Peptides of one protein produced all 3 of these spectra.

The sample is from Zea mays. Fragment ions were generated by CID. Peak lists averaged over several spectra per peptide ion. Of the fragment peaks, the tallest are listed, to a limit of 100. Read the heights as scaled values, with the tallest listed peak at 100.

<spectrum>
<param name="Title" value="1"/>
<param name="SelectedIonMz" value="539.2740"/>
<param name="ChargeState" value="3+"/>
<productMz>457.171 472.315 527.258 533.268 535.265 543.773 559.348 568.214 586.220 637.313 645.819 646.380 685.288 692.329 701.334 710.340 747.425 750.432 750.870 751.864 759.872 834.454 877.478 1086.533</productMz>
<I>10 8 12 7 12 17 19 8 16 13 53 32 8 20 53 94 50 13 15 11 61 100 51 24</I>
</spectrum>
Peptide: PVEGFN[+0.9840]HSTSSLLAR
Probability correct: 0.99
Interpreted peaks: y4 472.32, y5 +S 559.35, y6 +S 646.38, y7 +T 747.43, y8 +S 834.45, y10 +N[+0.9840]H 1086.53, y10^2 543.77, y12^2 +GF 645.82, y13^2 +E 710.34, y14^2 +V 759.87, y10-17^2 535.27, y12-17^2 637.31, y13-18^2 701.33, y14-18^2 750.87, prec-18^3 533.27, internal GFN[+0.9840]H 457.17

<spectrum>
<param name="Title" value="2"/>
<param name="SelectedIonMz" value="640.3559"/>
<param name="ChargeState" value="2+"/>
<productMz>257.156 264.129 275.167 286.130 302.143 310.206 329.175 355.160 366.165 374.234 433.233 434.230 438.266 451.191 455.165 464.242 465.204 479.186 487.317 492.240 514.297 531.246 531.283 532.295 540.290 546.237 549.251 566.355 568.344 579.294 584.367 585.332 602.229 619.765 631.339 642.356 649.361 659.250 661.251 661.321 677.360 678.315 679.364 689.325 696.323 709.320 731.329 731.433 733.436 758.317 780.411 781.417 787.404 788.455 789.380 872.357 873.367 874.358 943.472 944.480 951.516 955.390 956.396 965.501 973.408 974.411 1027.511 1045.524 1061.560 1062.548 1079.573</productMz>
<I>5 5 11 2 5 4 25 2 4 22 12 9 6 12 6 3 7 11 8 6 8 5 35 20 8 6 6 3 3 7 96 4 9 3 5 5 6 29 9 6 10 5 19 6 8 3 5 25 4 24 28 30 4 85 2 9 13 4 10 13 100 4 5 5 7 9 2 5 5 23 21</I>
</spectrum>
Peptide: SLQYGFPIVQK
Probability correct: 0.99
Interpreted peaks: y2 +QK 275.17, y3 +V 374.23, y4 +I 487.32, y5 +P 584.37, y6 +F 731.43, y7 +G 788.46, y8 +Y 951.52, y9 +Q 1079.57, y9^2 540.29, b3 +SLQ 329.18, b4 +Y 492.24, b6 +GF 696.32, y2-18 257.16, y9-17 1062.55, b5-18 531.25, b6-18 678.32, a4 464.24, prec-18^2 631.34, internal GFP 302.14, internal PIV 310.21, internal PIVQ 438.27, internal YGFP 465.20

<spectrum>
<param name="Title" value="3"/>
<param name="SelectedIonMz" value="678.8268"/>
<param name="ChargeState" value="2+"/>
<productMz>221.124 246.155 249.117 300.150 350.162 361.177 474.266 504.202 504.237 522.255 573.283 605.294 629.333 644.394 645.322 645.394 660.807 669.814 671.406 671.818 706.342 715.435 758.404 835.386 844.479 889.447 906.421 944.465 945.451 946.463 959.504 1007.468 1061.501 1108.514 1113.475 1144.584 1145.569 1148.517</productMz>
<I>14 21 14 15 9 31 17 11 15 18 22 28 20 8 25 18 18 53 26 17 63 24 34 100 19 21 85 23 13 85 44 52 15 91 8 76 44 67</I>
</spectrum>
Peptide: TFTTAETMLN[+0.9840]AR
Probability correct: 0.99
Interpreted peaks: y2 +AR 246.16, y3 +N[+0.9840] 361.18, y4 +L 474.27, y5 +M 605.29, y6 +T 706.34, y7 +E 835.39, y8 +A 906.42, y9 +T 1007.47, y9^2 504.24, y10 +T 1108.51, b2 +TF 249.12, b3 +T 350.16, b5 +TA 522.26, a2 221.12, prec-18^2 669.81, internal LN[+0.9840]A 300.15

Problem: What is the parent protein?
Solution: Glucose-6-phosphate isomerase, cytosolic (PHI1, P49105).

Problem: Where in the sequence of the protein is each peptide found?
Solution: TFTTAETMLNAR (214-225), SLQYGFPIVQK (287-297), PVEGFNHSTSSLLAR (535-549).

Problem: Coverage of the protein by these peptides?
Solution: Out of 567 residues, 38; that is 7%.